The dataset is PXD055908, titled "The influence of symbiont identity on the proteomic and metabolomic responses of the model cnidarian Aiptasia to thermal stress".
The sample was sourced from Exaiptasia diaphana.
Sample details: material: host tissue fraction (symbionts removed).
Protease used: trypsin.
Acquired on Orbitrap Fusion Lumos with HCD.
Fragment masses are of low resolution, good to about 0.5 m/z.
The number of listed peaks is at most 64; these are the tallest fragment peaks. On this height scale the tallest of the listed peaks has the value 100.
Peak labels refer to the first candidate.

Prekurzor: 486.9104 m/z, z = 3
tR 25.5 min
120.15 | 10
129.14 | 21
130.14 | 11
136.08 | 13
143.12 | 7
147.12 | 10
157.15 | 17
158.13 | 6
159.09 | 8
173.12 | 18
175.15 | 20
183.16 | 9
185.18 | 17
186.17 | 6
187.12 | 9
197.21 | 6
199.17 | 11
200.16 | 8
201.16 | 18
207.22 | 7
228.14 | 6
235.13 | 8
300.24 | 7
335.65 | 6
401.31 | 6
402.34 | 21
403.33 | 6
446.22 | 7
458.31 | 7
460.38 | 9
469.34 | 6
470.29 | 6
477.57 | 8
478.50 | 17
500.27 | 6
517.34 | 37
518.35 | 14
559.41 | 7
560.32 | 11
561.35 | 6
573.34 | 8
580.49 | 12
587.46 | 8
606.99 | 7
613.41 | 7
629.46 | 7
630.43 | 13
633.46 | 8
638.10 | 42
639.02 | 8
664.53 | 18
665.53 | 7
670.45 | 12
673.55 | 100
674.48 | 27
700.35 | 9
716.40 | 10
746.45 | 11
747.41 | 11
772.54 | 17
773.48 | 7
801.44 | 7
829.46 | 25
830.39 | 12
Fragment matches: y1 +R (175.15), y3 +NL (402.34), y4 +D (517.34), y5 +I (630.43), y9++ (580.49), y10++ +D (638.10), y11++ +A (673.55), b2 +LA (185.18), b3 +D (300.24), b6 +RDE (700.35), b7 +E (829.46), y4-NH3 (500.27), y5-NH3 (613.41), y11-H2O++ (664.53), a2 or y1-H2O (157.15), y3 M+1 (403.33), y4 M+1 (518.35), b7 M+1 (830.39)
Peptide call: LADRDEEIDNLR
Confidence: 99%
Modified residues: none | Error: -1.1 ppm | Share of listed intensity explained: 46% | Backbone bonds with an ion: 8 of 11 | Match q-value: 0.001 | Order taken from the database: R4-E6, N10-L11